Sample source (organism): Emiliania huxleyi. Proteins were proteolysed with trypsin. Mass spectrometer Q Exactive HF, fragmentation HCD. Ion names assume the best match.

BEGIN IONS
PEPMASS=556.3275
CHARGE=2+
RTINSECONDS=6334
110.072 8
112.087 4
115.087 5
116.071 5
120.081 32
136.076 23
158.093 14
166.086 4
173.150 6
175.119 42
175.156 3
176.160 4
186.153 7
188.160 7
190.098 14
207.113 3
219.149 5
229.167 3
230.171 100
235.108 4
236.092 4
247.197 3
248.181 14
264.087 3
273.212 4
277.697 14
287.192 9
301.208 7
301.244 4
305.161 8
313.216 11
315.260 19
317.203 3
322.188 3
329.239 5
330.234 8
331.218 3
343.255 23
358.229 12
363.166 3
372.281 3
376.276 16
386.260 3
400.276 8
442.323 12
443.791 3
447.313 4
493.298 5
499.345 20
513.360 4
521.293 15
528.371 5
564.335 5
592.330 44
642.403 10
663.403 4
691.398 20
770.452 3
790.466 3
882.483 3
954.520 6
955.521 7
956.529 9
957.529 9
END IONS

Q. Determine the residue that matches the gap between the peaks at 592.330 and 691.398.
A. The peaks are 99.068 apart, matching valine (V) with residue mass 99.068.

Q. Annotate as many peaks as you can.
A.
* 175.119 = y1 +R
* 322.188 = y2 +F
* 287.192 = b1 +(tmt)-G
* 358.229 = b2 +A
* 521.293 = b3 +Y
* 592.330 = b4 +A
* 691.398 = b5 +V
* 790.466 = b6 +V
* 158.093 = y1-NH3
* 305.161 = y2-NH3
* 330.234 = a2
* 493.298 = a3
* 564.335 = a4
* 663.403 = a5
* 112.087 = immonium R-NH3
* 120.081 = immonium F
* 136.076 = immonium Y
* 230.171 = cleaved tag

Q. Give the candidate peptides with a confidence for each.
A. (tmt)-GAYAVVFR
Conf.: 99%
Other candidates: nothing close